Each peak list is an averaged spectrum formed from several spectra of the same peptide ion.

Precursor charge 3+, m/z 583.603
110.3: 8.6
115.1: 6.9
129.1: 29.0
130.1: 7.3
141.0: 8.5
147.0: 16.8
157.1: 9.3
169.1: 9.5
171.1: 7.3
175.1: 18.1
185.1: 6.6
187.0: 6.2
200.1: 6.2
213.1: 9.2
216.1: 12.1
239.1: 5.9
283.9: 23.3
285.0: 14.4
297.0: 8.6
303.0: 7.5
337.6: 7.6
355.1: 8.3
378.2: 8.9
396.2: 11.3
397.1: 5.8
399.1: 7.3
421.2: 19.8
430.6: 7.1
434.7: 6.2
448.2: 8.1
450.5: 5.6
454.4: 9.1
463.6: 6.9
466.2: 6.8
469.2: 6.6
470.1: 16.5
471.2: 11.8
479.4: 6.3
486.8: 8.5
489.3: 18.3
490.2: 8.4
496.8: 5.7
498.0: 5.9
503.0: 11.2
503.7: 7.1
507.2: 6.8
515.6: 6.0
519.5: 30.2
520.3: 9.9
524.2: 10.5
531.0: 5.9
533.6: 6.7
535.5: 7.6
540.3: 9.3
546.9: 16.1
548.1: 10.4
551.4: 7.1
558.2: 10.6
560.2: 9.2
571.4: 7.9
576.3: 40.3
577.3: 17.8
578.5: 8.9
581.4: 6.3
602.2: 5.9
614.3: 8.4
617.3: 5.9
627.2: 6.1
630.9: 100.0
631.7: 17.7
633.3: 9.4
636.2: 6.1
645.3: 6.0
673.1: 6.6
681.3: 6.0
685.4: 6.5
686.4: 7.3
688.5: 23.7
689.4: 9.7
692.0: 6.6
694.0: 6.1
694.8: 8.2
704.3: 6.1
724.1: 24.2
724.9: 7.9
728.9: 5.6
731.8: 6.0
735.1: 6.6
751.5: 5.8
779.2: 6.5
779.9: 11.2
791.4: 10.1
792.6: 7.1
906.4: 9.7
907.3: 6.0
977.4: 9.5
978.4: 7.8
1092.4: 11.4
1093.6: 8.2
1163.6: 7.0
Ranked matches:
* SSQADPADADSKPTSGSK (99%)
Chemical formula: C69H113N21O32
Calculated mass: 1747.7861 Da
Bonds covered: 12 of 17
Annotated peaks: 129.1 -> y_1-H2O; 147.0 -> y_1 or a_2; 157.1 -> b_2-H2O; 175.1 -> b_2; 216.1 -> y_2-H2O; 378.2 -> y_4; 396.2 -> y_8^2; 421.2 -> y_13^3; 489.3 -> b_5 or y_10^2; 546.9 -> y_11^2; 558.2 -> y_6-H2O or a_6; 576.3 -> y_6; 577.3 -> y_6+i; 630.9 -> y_13^2; 688.5 -> y_14^2; 704.3 -> y_7; 724.1 -> y_15^2; 791.4 -> y_8; 906.4 -> y_9; 907.3 -> y_9+i; 977.4 -> y_10; 1092.4 -> y_11; 1093.6 -> y_11+i; 1163.6 -> y_12

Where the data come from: This one is from Zea mays. Which fragmentation method? HCD. The fragment scans are low resolution (about ±0.5 m/z).